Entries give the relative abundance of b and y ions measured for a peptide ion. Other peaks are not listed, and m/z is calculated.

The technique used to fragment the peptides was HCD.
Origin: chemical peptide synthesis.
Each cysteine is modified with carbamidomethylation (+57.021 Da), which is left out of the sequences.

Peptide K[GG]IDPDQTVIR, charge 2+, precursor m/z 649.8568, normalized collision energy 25
175.119 = 5 "y1+"
288.203 = 4 "y2+"
356.229 = 30 "b2+"
387.271 = 3 "y3+"
471.256 = 38 "b3+"
488.319 = 4 "y4+"
616.378 = 8 "y5+"
683.336 = 4 "b5+"
731.405 = 2 "y6+"
828.457 = 80 "y7+"
912.442 = 1 "b7+"
943.484 = 100 "y8+"
1011.511 = 3 "b8+"
1056.568 = 10 "y9+"
1124.595 = 4 "b9+"

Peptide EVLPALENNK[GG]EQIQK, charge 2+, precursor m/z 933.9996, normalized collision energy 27
147.113 = 3 "y1+"
229.118 = 28 "b2+"
275.171 = 9 "y2+"
342.202 = 6 "b3+"
388.255 = 5 "y3+"
510.292 = 4 "b5+"
516.314 = 6 "y4+"
622.815 = 2 "y9++"
623.376 = 3 "b6+"
645.357 = 4 "y5+"
679.357 = 4 "y10++"
714.876 = 2 "y11++"
740.376 = 1 "b12++"
752.419 = 1 "b7+"
763.402 = 100 "y12++"
819.944 = 22 "y13++"
887.495 = 4 "y6+"
1001.537 = 6 "y7+"
1115.580 = 12 "y8+"
1244.623 = 16 "y9+"
1357.707 = 7 "y10+"
1428.744 = 4 "y11+"
1525.797 = 23 "y12+"
1592.828 = 1 "b13+"

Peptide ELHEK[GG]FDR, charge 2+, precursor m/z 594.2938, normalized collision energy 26
175.119 = 13 "y1+"
243.134 = 4 "b2+"
290.146 = 5 "y2+"
380.193 = 16 "b3+"
437.214 = 8 "y3+"
473.230 = 100 "y6++"
509.235 = 6 "b4+"
529.773 = 16 "y7++"
679.352 = 16 "y4+"
751.373 = 3 "b5+"
808.395 = 34 "y5+"
945.454 = 17 "y6+"
1013.469 = 7 "b7+"

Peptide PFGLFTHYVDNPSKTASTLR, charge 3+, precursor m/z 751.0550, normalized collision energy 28
175.119 = 18 "y1+"
245.128 = 27 "b2+"
302.150 = 36 "b3+"
415.234 = 27 "b4+"
476.283 = 9 "y4+"
480.777 = 36 "y9++"
537.799 = 55 "y10++"
547.320 = 18 "y5+"
562.302 = 9 "b5+"
646.309 = 9 "b11++"
648.367 = 64 "y6+"
726.378 = 27 "y13++"
776.462 = 18 "y7+"
794.908 = 36 "y14++"
800.409 = 9 "b7+"
845.431 = 55 "y15++"
863.495 = 18 "y8+"
918.966 = 73 "y16++"
960.547 = 27 "y9+"
963.472 = 9 "b8+"
975.508 = 18 "y17++"
1004.018 = 100 "y18++"
1074.590 = 9 "y10+"
1077.553 = 36 "y19++"
1177.568 = 27 "b10+"
1189.617 = 9 "y11+"
1288.686 = 9 "y12+"
1291.611 = 18 "b11+"

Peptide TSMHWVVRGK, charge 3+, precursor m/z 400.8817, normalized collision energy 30
147.113 = 5 "y1+"
189.087 = 11 "b2+"
204.134 = 4 "y2+"
279.690 = 2 "y5++"
360.235 = 9 "y3+"
372.729 = 5 "y6++"
441.259 = 91 "y7++"
457.186 = 4 "b4+"
459.304 = 36 "y4+"
506.779 = 23 "y8++"
527.766 = 2 "b9++"
550.295 = 65 "y9++"
558.372 = 56 "y5+"
744.452 = 100 "y6+"
881.510 = 13 "y7+"

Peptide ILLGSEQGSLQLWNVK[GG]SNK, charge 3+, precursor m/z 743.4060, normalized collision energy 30
147.113 = 8 "y1+"
227.175 = 100 "b2+"
261.156 = 16 "y2+"
340.259 = 5 "b3+"
348.188 = 38 "y3+"
397.281 = 6 "b4+"
495.262 = 6 "y7++"
590.326 = 54 "y4+"
613.356 = 9 "b6+"
689.394 = 25 "y5+"
744.402 = 6 "y12++"
803.437 = 76 "y6+"
808.431 = 13 "y13++"
885.468 = 11 "b9+"
916.469 = 15 "y15++"
944.979 = 27 "y16++"
989.516 = 84 "y7+"
998.552 = 7 "b10+"
1001.521 = 52 "y17++"
1102.600 = 43 "y8+"
1126.610 = 11 "b11+"
1230.659 = 23 "y9+"
1239.694 = 6 "b12+"
1343.743 = 8 "y10+"
1430.775 = 6 "y11+"
1487.797 = 12 "y12+"

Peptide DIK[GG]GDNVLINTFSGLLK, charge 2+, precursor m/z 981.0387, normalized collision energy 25
147.113 = 4 "y1+"
229.118 = 1 "b2+"
260.197 = 8 "y2+"
373.281 = 2 "y3+"
430.302 = 6 "y4+"
471.256 = 45 "b3+"
517.334 = 10 "y5+"
528.278 = 4 "b4+"
643.305 = 9 "b5+"
664.403 = 8 "y6+"
757.348 = 5 "b6+"
765.451 = 11 "y7+"
794.902 = 2 "b14++"
851.444 = 3 "b15++"
856.416 = 25 "b7+"
866.983 = 100 "y15++"
879.493 = 52 "y8+"
907.986 = 2 "b16++"
923.525 = 10 "y16++"
969.500 = 16 "b8+"
992.578 = 36 "y9+"
1082.584 = 25 "b9+"
1105.662 = 58 "y10+"
1196.627 = 3 "b10+"
1204.730 = 13 "y11+"
1297.675 = 3 "b11+"
1318.773 = 13 "y12+"
1433.800 = 9 "y13+"
1444.743 = 3 "b12+"
1490.821 = 59 "y14+"
1531.775 = 2 "b13+"
1701.881 = 2 "b15+"

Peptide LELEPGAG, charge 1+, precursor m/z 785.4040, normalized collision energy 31
147.076 = 2 "y2+"
204.098 = 7 "y3+"
243.134 = 33 "b2+"
301.151 = 100 "y4+"
356.218 = 11 "b3+"
430.193 = 2 "y5+"
485.261 = 3 "b4+"

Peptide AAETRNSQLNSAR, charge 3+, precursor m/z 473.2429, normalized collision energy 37
143.081 = 40 "b2+"
175.119 = 48 "y1+"
246.156 = 7 "y2+"
272.124 = 3 "b3+"
333.188 = 22 "y3+"
447.231 = 62 "y4+"
523.279 = 14 "y9++"
529.273 = 3 "b5+"
560.315 = 53 "y5+"
573.802 = 92 "y10++"
638.324 = 100 "y11++"
673.842 = 54 "y12++"
730.348 = 5 "b7+"
775.406 = 12 "y7+"
858.406 = 17 "b8+"
889.449 = 19 "y8+"

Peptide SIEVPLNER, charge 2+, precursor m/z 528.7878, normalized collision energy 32
175.119 = 4 "y1+"
201.123 = 43 "b2+"
314.674 = 16 "y5++"
330.166 = 34 "b3+"
364.208 = 1 "y6++"
418.204 = 3 "y3+"
429.234 = 2 "b4+"
531.289 = 3 "y4+"
628.341 = 100 "y5+"
727.410 = 20 "y6+"
856.452 = 48 "y7+"

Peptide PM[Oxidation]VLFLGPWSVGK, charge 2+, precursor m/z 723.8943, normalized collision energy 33
147.113 = 13 "y1+"
204.134 = 28 "y2+"
245.095 = 100 "b2+"
303.203 = 13 "y3+"
344.164 = 69 "b3+"
390.235 = 20 "y4+"
457.248 = 24 "b4+"
576.314 = 11 "y5+"
604.316 = 12 "b5+"
673.367 = 20 "y6+"
675.368 = 2 "y12++"
717.400 = 9 "b6+"
730.388 = 51 "y7+"
774.422 = 10 "b7+"
843.472 = 30 "y8+"
990.541 = 38 "y9+"
1103.625 = 26 "y10+"
1202.693 = 23 "y11+"
1349.729 = 3 "y12+"

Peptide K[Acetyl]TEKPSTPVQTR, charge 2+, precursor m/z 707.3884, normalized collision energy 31
175.119 = 2 "y1+"
272.160 = 13 "b2+"
276.167 = 2 "y2+"
401.203 = 11 "b3+"
443.243 = 2 "y8++"
507.291 = 8 "y9++"
529.298 = 6 "b4+"
571.812 = 2 "y10++"
600.346 = 11 "y5+"
622.336 = 3 "y11++"
701.394 = 2 "y6+"
788.426 = 4 "y7+"
814.430 = 2 "b7+"
885.479 = 100 "y8+"
1013.574 = 11 "y9+"
1142.616 = 10 "y10+"
1243.664 = 2 "y11+"

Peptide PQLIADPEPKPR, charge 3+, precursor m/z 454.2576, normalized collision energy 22
226.119 = 11 "b2+"
249.163 = 8 "y4++"
339.203 = 6 "b3+"
362.211 = 100 "y6++"
419.725 = 1 "y7++"
452.287 = 4 "b4+"
455.243 = 4 "y8++"
497.319 = 26 "y4+"
511.785 = 6 "y9++"
523.324 = 1 "b5+"
568.327 = 19 "y10++"
632.356 = 3 "y11++"
638.351 = 38 "b6+"
723.415 = 3 "y6+"
864.446 = 1 "b8+"
909.479 = 1 "y8+"